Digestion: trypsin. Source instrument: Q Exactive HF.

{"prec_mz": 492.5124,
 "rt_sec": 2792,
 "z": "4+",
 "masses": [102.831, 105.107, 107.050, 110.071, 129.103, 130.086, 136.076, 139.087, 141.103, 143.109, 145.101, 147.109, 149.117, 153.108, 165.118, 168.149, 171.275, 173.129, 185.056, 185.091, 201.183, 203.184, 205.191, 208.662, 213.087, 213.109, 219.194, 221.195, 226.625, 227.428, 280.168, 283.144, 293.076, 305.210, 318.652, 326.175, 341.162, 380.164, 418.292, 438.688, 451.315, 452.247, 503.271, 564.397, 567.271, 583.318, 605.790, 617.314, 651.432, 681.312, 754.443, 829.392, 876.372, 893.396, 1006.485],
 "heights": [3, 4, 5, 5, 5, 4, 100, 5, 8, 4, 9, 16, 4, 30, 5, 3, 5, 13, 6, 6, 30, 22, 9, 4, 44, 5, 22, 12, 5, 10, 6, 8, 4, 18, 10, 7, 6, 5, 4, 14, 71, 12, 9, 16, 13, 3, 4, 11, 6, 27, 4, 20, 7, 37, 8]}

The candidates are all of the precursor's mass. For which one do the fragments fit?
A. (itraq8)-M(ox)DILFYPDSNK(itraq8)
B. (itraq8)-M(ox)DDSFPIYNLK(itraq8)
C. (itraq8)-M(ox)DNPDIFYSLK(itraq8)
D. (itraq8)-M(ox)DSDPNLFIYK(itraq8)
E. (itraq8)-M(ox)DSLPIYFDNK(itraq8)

Answer: C, (itraq8)-M(ox)DNPDIFYSLK(itraq8). Looking at matched b and y ions, we get 3 for A, 4 for B, 8 for C, 3 for D and 3 for E.

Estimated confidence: 99%
Explained peaks: 136.076 (imm. Y), 185.091 (int PD-CO), 213.087 (int PD), 305.210 (intact tag), 451.315 (y1), 452.247 (b1), 503.271 (b2-CH4SO), 564.397 (y2), 567.271 (b2), 617.314 (b3-CH4SO), 651.432 (y3), 681.312 (b3), 829.392 (b5-CH4SO), 876.372 (b5-NH3), 893.396 (b5), 1006.485 (b6)